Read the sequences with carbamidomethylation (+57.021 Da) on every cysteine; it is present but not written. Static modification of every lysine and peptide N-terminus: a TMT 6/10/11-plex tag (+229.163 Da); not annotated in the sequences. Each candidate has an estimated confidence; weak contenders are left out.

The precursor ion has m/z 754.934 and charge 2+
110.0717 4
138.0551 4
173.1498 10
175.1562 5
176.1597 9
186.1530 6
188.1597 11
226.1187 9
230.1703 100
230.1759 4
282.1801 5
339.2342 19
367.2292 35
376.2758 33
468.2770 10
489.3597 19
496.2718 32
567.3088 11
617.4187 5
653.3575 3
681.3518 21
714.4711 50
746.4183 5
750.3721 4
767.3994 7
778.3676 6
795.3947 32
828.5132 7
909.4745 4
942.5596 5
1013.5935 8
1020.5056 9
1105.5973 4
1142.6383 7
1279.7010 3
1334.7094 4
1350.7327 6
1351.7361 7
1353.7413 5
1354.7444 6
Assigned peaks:
376.2758  y1 +K
489.3597  y2 +L
617.4187  y3 +Q
714.4711  y4 +P
828.5132  y5 +N
942.5596  y6 +N
1013.5935  y7 +A
1142.6383  y8 +E
367.2292  b1 +H
496.2718  b2 +E
567.3088  b3 +A
681.3518  b4 +N
795.3947  b5 +N
1020.5056  b7 +PQ
778.3676  b5-NH3
339.2342  a1
468.2770  a2
653.3575  a4
767.3994  a5
746.4183  p-NH3^2+
226.1187  internal PQ
110.0717  Imm-H
230.1703  tag ion
Proposed sequence: HEANNPQLK
Posterior probability: 0.99
Could also be: none found
PTMs: only the fixed ones; Molecular formula: C60[13C]8H111N17[15N]2O19; Calculated monoisotopic mass: 1507.8513 Da; Intensity explained: 82%; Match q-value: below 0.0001; Species: Homo sapiens; Measured neutral mass: 1507.853 Da; Residues whose order the peaks leave open: none

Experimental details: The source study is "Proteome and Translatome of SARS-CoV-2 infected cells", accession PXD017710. The sample material stems from Homo sapiens. The sample: run type: fraction series; material: cells; fraction: 4. Peptides were produced with trypsin as the protease. Spectra were recorded on Q Exactive HF using HCD fragmentation.